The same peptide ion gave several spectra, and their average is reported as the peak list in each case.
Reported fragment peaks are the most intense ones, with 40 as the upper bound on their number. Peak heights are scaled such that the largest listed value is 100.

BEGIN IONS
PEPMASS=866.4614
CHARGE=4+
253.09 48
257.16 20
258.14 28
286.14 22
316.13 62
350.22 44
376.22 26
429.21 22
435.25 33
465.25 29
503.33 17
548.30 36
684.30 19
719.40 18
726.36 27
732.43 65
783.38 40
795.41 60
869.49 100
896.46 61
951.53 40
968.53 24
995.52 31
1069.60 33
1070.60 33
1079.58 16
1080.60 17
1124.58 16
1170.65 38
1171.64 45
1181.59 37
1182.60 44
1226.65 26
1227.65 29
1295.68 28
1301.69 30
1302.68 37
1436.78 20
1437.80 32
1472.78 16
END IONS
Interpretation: NC[Carbamidomethyl]LAPLAKVIHDNFGIVEGLMTTVHAITATQK - fairly high
Matched intensity: 48%; Order taken from the database: N1-L20, T23-V24, A26-I27, T28-A29, T30-K32
What each peak is: 257.16 is y2-H2O; 258.14 is y2-NH3; 286.14 is internal-VEG; 350.22 is internal-VIH; 376.22 is y3; 435.25 is y8^2; 465.25 is internal-VIHD; 548.30 is y5; 732.43 is y7; 869.49 is y8; 951.53 is y9-NH3; 1069.60 is y10; 1070.60 is y10 13C; 1170.65 is y11; 1171.64 is y11 13C; 1301.69 is y12; 1302.68 is y12 13C

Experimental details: This sample is of Homo sapiens origin. Ion dissociation was performed by HCD.